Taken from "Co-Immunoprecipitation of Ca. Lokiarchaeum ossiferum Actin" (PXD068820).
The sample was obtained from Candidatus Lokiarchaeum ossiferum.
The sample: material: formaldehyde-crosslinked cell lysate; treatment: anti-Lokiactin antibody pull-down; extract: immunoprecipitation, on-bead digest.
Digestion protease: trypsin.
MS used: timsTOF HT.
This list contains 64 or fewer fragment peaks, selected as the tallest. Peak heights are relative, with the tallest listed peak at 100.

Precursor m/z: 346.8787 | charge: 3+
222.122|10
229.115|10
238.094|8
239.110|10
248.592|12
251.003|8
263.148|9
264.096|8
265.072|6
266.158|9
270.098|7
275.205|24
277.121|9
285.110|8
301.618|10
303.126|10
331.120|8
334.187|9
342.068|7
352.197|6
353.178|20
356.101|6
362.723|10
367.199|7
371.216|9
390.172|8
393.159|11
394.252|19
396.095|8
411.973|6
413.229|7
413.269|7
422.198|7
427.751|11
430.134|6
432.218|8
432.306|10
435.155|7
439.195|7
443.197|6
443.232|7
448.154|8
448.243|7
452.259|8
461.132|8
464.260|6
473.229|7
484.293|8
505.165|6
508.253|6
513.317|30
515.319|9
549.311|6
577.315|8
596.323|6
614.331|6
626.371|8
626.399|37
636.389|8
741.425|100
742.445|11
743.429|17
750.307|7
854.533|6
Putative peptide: AIIDLTHKK
ID confidence: very strong
Precursor error: -8.7 ppm
Bond coverage: 6 of 8
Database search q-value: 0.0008
Taxon: Candidatus Lokiarchaeum
Neutral mass: 1037.614 Da
Residues whose order the peaks leave open: T6-H7
Identified fragments:
y2	275.205
y4	513.317
y5	626.399
y6	741.425
y6++	371.216
y7++	427.751
y8++	484.293
y3-H2O	394.252
internal LTH-H2O	334.187
internal LTH	352.197